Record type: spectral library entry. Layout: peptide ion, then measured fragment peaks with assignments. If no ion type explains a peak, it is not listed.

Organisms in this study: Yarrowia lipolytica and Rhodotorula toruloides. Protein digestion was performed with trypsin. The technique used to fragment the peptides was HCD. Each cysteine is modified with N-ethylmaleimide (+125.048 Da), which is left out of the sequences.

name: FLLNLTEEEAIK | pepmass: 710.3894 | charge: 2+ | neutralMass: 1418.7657
120.08, 39% <immonium F>
129.10, 8% <y1-H2O>
147.11, 13% <y1>
228.13, 15% <int LN>
233.16, 68% <a2>
261.16, 80% <b2>
341.22, 12% <int LLN>
374.24, 15% <b3>
488.29, 15% <b4>
701.87, 12% <parent-NH3++>
718.36, 20% <y6>
819.41, 100% <y7>
932.50, 47% <y8>
1046.53, 96% <y9>
1159.62, 99% <y10>
Probability: 0.99

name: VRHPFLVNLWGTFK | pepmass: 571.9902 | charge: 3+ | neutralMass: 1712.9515
120.08, 14% <b2-NH3++>
129.10, 7% <y1-H2O>
147.11, 12% <y1>
159.09, 7% <immonium W>
217.13, 13% <int PF-CO>
239.15, 5% <b2-NH3>
245.13, 11% <int PF>
256.18, 10% <b2>
294.18, 11% <y2>
311.15, 5% <y5-NH3++>
319.18, 77% <b5++>
327.20, 6% <int LVN>
358.21, 5% <int PFL>
375.72, 90% <b6++>
376.21, 9% <y6++>
393.24, 51% <b3>
395.23, 5% <y3>
425.26, 33% <b7++>
452.25, 29% <y4>
482.28, 48% <b8++>
538.82, 20% <b9++>
566.32, 16% <parent-NH3+++>
609.36, 10% <a5>
620.32, 6% <b5-NH3>
637.36, 46% <b5>
638.33, 65% <y5>
660.37, 6% <b11++>
661.37, 13% <y11++>
722.45, 10% <a6>
750.44, 53% <b6>
751.42, 30% <y6>
848.43, 9% <y7-NH3>
849.51, 17% <b7>
865.46, 100% <y7>
947.50, 6% <y8-NH3>
963.55, 18% <b8>
964.53, 55% <y8>
1060.58, 7% <y9-NH3>
1076.65, 7% <b9>
1077.61, 34% <y9>
Probability: 0.99

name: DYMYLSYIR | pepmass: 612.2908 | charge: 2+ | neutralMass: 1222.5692
136.08, 24% <immonium Y>
173.13, 6% <int LS-CO>
175.12, 9% <y1>
201.12, 7% <int LS>
251.10, 89% <a2>
267.12, 38% <int YM-CO>
279.10, 51% <b2>
288.20, 2% <y2>
295.11, 20% <int YM>
410.14, 22% <b3>
451.27, 10% <y3>
538.30, 42% <y4>
573.20, 4% <b4>
651.38, 62% <y5>
814.45, 100% <y6>
927.47, 3% <y7-H2O>
945.49, 73% <y7>
Probability: 0.99

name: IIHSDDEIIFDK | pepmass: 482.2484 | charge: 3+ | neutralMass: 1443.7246
110.07, 10% <immonium H>
120.08, 100% <immonium F>
129.10, 11% <y1-H2O>
130.09, 10% <y1-NH3>
147.11, 24% <y1>
199.18, 8% <a2>
261.65, 6% <y4++>
262.14, 28% <y2>
364.24, 8% <b3>
405.68, 8% <b7++>
409.21, 54% <y3>
455.15, 10% <int HSDD>
522.29, 74% <y4>
635.38, 17% <y5>
681.32, 23% <b6>
782.37, 9% <a7>
792.35, 6% <b7-H2O>
810.36, 80% <b7>
923.45, 17% <b8>
Probability: 0.99